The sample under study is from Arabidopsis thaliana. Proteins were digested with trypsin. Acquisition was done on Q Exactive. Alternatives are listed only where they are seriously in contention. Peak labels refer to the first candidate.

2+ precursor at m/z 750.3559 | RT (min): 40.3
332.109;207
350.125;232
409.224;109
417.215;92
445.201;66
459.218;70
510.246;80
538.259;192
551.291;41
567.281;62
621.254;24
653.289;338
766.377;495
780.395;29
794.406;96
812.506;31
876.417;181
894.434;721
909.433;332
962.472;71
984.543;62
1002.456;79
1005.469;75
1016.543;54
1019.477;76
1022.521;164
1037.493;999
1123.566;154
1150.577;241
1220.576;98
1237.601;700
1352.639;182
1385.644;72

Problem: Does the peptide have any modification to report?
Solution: Yep: methylation on E5.

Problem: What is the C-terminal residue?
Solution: Arginine [R].

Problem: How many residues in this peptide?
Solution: The peptide has 12 residues.

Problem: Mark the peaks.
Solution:
| m/z | ion |
|---|---|
| 409.224 | y3 |
| 538.259 | y4 |
| 653.289 | y5 |
| 766.377 | y6 |
| 894.434 | y7 |
| 1037.493 | y8 |
| 1150.577 | y9 |
| 1237.601 | y10 |
| 1352.639 | y11 |
| 876.417 | y7-H2O |
| 1019.477 | y8-H2O |
| 510.246 | y8-H2O++ |
| 567.281 | y9-NH3++ |
| 1220.576 | y10-NH3 |

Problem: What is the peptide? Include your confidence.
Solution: FDSLE[Methyl]QLDEFSR (fairly high, 90%)

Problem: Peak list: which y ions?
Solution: y3, y4, y5, y6, y7, y8, y9, y10 and y11.